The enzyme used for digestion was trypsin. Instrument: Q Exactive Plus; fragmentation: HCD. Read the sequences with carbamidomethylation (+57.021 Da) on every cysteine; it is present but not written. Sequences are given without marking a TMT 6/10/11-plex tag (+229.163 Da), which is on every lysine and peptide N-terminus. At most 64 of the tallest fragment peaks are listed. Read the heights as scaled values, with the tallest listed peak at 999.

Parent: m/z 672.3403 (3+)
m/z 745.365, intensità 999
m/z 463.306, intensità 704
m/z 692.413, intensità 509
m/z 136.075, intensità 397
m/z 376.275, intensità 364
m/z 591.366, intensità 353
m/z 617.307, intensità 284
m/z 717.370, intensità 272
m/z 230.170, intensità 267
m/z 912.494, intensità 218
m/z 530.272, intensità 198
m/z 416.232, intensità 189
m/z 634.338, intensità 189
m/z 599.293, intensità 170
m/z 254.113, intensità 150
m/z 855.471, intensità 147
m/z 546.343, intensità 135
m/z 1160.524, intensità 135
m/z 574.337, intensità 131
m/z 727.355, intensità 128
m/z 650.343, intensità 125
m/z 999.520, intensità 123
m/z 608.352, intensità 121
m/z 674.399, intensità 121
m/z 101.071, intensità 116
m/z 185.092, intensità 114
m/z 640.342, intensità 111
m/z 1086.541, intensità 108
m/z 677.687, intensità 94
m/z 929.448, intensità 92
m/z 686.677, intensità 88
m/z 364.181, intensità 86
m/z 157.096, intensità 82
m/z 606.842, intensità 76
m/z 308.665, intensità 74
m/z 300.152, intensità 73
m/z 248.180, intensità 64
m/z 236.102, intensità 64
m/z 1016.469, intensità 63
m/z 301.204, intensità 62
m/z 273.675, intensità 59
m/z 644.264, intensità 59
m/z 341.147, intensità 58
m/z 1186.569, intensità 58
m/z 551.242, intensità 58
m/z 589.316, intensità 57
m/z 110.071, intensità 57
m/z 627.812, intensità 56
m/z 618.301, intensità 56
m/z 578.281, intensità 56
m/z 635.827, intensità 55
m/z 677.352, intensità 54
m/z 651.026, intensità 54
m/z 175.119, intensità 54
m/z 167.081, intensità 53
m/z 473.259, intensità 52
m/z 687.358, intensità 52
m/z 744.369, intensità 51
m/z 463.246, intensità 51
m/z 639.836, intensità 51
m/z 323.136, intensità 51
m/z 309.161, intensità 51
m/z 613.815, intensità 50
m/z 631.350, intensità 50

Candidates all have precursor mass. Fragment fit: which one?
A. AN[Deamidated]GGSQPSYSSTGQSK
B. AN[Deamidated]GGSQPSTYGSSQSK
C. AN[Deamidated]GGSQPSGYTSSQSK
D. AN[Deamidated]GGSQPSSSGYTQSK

D
Ion matches (b and y): 11 for A, 11 for B, 11 for C and 17 for D.

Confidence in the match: almost certain
Fragment assignments: 101.071 -> Q immonium; 136.075 -> Y immonium; 157.096 -> internal-PS-CO; 167.081 -> internal-PS-H2O; 185.092 -> internal-PS; 230.170 -> intact tag; 301.204 -> b1; 376.275 -> y1; 416.232 -> b2; 463.306 -> y2; 473.259 -> b3; 530.272 -> b4; 574.337 -> y3-NH3; 591.366 -> y3; 599.293 -> b5-H2O; 617.307 -> b5; 635.827 -> y10++; 674.399 -> y4-H2O; 692.413 -> y4; 717.370 -> a6; 727.355 -> b6-H2O; 745.365 -> b6; 855.471 -> y5; 912.494 -> y6; 929.448 -> b8; 999.520 -> y7; 1016.469 -> b9; 1086.541 -> y8; 1160.524 -> b11